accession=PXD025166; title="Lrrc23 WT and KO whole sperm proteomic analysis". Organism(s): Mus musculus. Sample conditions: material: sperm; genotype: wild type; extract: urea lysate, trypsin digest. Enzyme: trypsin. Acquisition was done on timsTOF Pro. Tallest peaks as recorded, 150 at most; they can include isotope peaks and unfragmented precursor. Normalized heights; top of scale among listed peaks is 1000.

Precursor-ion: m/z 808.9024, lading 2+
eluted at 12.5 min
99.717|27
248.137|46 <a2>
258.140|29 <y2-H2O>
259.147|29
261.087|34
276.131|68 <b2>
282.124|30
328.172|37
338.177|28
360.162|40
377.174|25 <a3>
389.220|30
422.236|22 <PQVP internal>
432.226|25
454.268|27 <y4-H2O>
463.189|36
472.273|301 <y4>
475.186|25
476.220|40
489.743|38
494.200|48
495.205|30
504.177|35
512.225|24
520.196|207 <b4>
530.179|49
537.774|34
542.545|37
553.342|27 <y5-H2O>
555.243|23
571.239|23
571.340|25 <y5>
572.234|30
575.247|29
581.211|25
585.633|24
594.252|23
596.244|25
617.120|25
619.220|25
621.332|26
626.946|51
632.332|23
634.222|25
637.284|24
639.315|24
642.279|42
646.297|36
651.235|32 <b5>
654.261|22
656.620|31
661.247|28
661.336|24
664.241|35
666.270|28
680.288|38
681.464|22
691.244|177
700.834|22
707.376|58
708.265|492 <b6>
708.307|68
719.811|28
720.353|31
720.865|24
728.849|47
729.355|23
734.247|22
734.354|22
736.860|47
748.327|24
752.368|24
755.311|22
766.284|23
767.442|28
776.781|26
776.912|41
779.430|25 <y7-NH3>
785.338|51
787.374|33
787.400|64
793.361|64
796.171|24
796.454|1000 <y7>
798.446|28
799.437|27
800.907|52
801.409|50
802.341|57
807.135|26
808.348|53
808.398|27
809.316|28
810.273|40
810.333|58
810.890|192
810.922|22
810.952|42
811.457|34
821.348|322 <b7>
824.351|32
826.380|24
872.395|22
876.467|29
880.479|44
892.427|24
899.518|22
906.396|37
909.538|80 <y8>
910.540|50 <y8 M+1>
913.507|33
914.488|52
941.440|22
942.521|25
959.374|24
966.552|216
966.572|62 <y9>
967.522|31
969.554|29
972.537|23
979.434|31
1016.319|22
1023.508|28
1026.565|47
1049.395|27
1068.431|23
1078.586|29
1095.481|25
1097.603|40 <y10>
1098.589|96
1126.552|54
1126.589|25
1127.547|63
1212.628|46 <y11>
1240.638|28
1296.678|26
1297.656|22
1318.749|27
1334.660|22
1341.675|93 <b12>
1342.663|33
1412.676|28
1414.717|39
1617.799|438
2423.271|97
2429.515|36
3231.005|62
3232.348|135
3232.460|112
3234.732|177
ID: [Carbamidomethyl]-FAEDMGIPQVPVEK (leaning, 75%) or none of these (doubtful, 25%)